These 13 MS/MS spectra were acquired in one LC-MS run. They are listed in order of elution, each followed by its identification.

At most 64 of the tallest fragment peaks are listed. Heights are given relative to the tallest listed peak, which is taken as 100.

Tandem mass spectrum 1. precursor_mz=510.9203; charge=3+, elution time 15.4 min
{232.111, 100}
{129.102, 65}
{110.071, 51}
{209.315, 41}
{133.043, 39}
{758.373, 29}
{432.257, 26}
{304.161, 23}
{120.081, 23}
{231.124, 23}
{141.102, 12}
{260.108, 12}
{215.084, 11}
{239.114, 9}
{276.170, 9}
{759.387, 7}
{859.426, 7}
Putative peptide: C[Carbamidomethyl]VFKHTPNDERK (0.90)
Modified residues: carbamidomethylation on C1; Elemental formula: C65H103N21O20S; Calculated monoisotopic mass: 1529.7409 Da; Protein match: Cysteine-rich venom protein (A0A646QD27)
Labelled peaks:
432.26,y3
758.37,y6
859.43,y7
260.11,b2
129.10,y1-H2O
133.04,a1
232.11,a2
239.11,int(HT)
276.17,int(FK)
110.07,imm. H
120.08,imm. F

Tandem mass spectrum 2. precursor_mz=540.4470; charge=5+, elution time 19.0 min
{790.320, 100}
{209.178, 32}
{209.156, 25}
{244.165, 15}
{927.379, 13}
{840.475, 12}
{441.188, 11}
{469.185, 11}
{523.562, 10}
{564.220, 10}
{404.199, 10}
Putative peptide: QNC[Carbamidomethyl]KHLENNRC[Carbamidomethyl]NQVLPEC[Carbamidomethyl]C[Carbamidomethyl]PK (0.90)
Modified residues: carbamidomethylation on C3, carbamidomethylation on C11, carbamidomethylation on C18 and carbamidomethylation on C19; Elemental formula: C107H176N38O36S4; Calculated monoisotopic mass: 2697.1992 Da; Protein match: SLPTX10 (A0A646QDC3)
Labelled peaks:
244.17,y2
404.20,y3
564.22,y4
790.32,y6
523.56,b12+++

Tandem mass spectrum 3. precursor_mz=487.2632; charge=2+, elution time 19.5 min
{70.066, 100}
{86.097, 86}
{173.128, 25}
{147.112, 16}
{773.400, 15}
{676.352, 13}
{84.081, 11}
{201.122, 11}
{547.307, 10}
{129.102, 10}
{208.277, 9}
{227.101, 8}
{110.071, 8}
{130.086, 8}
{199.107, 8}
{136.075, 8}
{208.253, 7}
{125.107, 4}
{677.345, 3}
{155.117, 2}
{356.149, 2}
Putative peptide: LSPEEGTLK (0.99)
Modified residues: none; Elemental formula: C42H72N10O16; Calculated monoisotopic mass: 972.5128 Da; Protein match: Scol-DUF3472 (A0A646QFL5)
Labelled peaks:
147.11,y1
547.31,y5
676.35,y6
773.40,y7
201.12,b2
129.10,y1-H2O
130.09,y1-NH3
173.13,a2
199.11,int(PE-CO)
227.10,int(PE)
70.07,imm. P
84.08,imm. K-NH3
86.10,imm. L/I

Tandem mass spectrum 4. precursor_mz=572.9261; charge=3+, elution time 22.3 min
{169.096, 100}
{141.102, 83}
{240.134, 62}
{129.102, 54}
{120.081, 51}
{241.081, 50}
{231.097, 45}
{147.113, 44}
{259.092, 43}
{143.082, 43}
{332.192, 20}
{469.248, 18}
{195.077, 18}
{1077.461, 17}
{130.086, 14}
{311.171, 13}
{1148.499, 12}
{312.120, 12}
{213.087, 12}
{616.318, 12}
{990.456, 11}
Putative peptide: EEAPAAASENMFHGQK (0.99)
Modified residues: none; Elemental formula: C72H109N21O26S; Calculated monoisotopic mass: 1715.7573 Da; Protein match: Scol-GGT (A0A646QD69)
Labelled peaks:
147.11,y1
332.19,y3
469.25,y4
616.32,y5
990.46,y8
1077.46,y9
1148.50,y10
259.09,b2
129.10,y1-H2O
130.09,y1-NH3
241.08,b2-H2O
312.12,b3-H2O
231.10,a2
141.10,int(AP-CO)
143.08,int(AA)
169.10,int(AP)
240.13,int(APA)
311.17,int(APAA)
120.08,imm. F

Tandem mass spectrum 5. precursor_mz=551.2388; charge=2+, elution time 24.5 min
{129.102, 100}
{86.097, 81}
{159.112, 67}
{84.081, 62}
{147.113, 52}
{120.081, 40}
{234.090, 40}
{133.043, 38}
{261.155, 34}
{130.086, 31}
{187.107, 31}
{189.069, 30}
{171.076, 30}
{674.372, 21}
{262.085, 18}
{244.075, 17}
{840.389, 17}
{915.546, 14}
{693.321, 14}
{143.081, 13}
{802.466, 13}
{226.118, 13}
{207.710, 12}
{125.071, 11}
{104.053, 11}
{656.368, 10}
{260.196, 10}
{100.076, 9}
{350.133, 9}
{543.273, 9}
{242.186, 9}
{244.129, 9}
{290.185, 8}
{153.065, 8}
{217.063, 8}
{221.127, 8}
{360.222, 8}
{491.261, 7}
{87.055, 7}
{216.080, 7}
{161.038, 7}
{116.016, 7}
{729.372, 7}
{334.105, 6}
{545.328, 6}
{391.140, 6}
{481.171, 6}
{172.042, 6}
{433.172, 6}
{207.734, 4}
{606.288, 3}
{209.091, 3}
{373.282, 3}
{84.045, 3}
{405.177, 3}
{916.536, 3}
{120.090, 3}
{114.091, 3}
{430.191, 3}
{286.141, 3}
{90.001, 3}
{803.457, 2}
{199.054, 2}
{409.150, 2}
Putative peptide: C[Carbamidomethyl]TFSDMVNK (0.99)
Modified residues: carbamidomethylation on C1; Elemental formula: C45H72N12O16S2; Calculated monoisotopic mass: 1100.4631 Da
Labelled peaks:
147.11,y1
261.16,y2
360.22,y3
491.26,y4
606.29,y5
693.32,y6
840.39,y7
262.09,b2
409.15,b3
129.10,y1-H2O
130.09,y1-NH3
244.13,y2-NH3
244.08,b2-H2O
391.14,b3-H2O
133.04,a1
234.09,a2
334.11,int(SDM)
350.13,int(FSD)
433.17,int(SDMV)
481.17,int(FSDM)
84.08,imm. K-NH3
87.06,imm. N
104.05,imm. M
120.08,imm. F
Another precursor seems to contribute: SVLKEGDILK/2 at m/z 551.33, with b2 187.11, y2 260.20, y3 373.28, y5 545.33, y6 674.37, b7 729.37, y7 802.47, y8 915.55

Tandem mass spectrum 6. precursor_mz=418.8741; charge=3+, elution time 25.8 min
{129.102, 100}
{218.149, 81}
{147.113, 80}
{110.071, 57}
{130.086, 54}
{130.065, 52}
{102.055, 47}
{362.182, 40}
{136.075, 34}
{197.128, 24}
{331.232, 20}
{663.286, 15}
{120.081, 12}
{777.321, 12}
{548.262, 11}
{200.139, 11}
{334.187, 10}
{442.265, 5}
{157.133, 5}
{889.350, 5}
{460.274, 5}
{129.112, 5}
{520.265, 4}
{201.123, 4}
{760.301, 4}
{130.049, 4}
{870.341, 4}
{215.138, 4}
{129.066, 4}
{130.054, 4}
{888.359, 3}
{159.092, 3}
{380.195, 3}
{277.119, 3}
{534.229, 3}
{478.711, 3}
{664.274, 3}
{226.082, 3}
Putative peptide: ELHWDNEIAK (0.99)
Modified residues: none; Elemental formula: C56H83N15O18; Calculated monoisotopic mass: 1253.6041 Da; Protein match: Cysteine-rich venom protein (A0A646QGS6)
Labelled peaks:
147.11,y1
218.15,y2
331.23,y3
460.27,y4
380.20,b3
129.10,y1-H2O
130.09,y1-NH3
200.14,y2-H2O
201.12,y2-NH3
442.27,y4-H2O
362.18,b3-H2O
548.26,b4-H2O
663.29,b5-H2O
777.32,b6-H2O
102.06,a1
215.14,a2
110.07,imm. H
159.09,imm. W

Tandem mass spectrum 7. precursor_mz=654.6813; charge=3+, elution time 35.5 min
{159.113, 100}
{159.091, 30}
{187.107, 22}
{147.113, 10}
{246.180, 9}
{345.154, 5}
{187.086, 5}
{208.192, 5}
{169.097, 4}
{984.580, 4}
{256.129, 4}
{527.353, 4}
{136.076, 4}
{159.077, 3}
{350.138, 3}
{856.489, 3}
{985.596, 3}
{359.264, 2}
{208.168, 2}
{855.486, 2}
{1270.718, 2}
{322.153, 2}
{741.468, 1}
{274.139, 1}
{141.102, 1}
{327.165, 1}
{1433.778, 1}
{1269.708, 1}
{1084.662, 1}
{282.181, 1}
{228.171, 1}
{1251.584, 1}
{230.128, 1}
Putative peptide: SVSAWYGEVKDVNPAIVK (0.90)
Modified residues: none; Elemental formula: C90H140N22O27; Calculated monoisotopic mass: 1961.0258 Da
Labelled peaks:
147.11,y1
246.18,y2
359.26,y3
527.35,y5
855.49,y8
187.11,b2
274.14,b3
228.17,y2-H2O
169.10,b2-H2O
256.13,b3-H2O
327.17,b4-H2O
159.11,a2
159.08,int(SA)
282.18,int(PAI)
345.15,int(SAW)
136.08,imm. Y
159.09,imm. W

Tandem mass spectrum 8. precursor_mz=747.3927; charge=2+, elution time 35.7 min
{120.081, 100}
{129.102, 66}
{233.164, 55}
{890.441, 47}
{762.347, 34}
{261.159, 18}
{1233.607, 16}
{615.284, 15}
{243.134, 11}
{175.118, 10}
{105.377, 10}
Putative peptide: FLETLKFGYGYR (0.90)
Modified residues: none; Elemental formula: C73H104N16O18; Calculated monoisotopic mass: 1492.7715 Da
Labelled peaks:
175.12,y1
615.28,y5
762.35,y6
890.44,y7
1233.61,y10
261.16,b2
233.16,a2
243.13,int(LE)
120.08,imm. F

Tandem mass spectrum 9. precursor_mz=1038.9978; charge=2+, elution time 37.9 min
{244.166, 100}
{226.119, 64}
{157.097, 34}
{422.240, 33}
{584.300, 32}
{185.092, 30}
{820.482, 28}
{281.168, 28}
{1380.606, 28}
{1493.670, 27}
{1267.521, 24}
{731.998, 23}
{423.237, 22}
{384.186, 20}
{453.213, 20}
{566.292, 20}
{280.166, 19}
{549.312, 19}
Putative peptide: SPQTGIILNNEMDDFSAPK (0.90)
Modified residues: none; Elemental formula: C89H141N23O32S; Calculated monoisotopic mass: 2075.9834 Da; Protein match: Scol-GGT (A0A646QGC8)
Labelled peaks:
244.17,y2
549.31,y5
1267.52,y11
1380.61,y12
1493.67,y13
185.09,b2
584.30,b6
453.21,b5-H2O
566.29,b6-H2O
157.10,a2
226.12,int(PQ)
384.19,int(PQTG)

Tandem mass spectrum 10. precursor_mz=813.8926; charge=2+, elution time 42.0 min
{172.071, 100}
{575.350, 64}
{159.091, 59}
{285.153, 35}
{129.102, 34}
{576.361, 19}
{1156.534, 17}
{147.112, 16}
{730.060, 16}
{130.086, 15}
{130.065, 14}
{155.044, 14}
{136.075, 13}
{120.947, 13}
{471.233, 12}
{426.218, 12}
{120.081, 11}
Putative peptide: GNLWTSYDDPAFLK (0.90)
Modified residues: none; Elemental formula: C76H107N17O23; Calculated monoisotopic mass: 1625.7726 Da; Protein match: chitinase (A0A646QIB8)
Labelled peaks:
147.11,y1
575.35,y5
1156.53,y10
172.07,b2
285.15,b3
471.23,b4
129.10,y1-H2O
130.09,y1-NH3
155.04,b2-NH3
120.08,imm. F
136.08,imm. Y
159.09,imm. W

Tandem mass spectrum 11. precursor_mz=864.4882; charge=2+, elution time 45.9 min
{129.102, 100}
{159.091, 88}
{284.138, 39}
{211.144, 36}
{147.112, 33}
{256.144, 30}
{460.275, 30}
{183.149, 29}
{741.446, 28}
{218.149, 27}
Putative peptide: LPWKDLFSPAIELAK (0.90)
Modified residues: none; Elemental formula: C84H130N18O21; Calculated monoisotopic mass: 1726.9658 Da; Protein match: Scol-GGT (A0A646QD69)
Labelled peaks:
147.11,y1
218.15,y2
460.28,y4
741.45,y7
211.14,b2
129.10,y1-H2O
183.15,a2
256.14,int(PW-CO)
284.14,int(PW)
159.09,imm. W

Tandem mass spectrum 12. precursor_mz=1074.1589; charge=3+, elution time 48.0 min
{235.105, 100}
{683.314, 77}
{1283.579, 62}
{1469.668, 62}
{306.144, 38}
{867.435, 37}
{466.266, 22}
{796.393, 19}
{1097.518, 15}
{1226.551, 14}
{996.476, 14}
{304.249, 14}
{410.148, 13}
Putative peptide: SFASSGGPMIGHYTQMVWGETEALGC[Carbamidomethyl]GYVK (0.90)
Modified residues: carbamidomethylation on C26; Elemental formula: C142H210N36O44S3; Calculated monoisotopic mass: 3219.4464 Da
Labelled peaks:
466.27,y4
683.31,y6
796.39,y7
867.44,y8
996.48,y9
1097.52,y10
1226.55,y11
1283.58,y12
1469.67,y13
235.11,b2
306.14,b3

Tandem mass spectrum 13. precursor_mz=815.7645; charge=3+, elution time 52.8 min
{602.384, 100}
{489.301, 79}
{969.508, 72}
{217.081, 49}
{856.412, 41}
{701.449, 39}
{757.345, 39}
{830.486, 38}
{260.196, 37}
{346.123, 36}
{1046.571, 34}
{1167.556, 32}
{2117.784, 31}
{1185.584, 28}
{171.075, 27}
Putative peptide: YVDLHEVISELTSEEVITQIK (0.99)
Modified residues: none; Elemental formula: C109H177N25O38; Calculated monoisotopic mass: 2444.2686 Da; Protein match: Scol-GGT (A0A646QD69)
Labelled peaks:
260.20,y2
489.30,y4
602.38,y5
701.45,y6
830.49,y7
1046.57,y9
757.35,b6
856.41,b7
969.51,b8
1185.58,b10
1167.56,b10-H2O
217.08,int(SE)
346.12,int(SEE)

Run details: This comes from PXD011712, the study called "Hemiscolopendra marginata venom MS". The sample is from Hemiscolopendra marginata. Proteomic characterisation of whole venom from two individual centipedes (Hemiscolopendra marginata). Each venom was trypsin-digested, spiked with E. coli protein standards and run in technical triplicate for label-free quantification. Sample details: material: whole venom; treatment: spiked with E. coli protein standards. The protease here was trypsin. Instrument used: Q Exactive.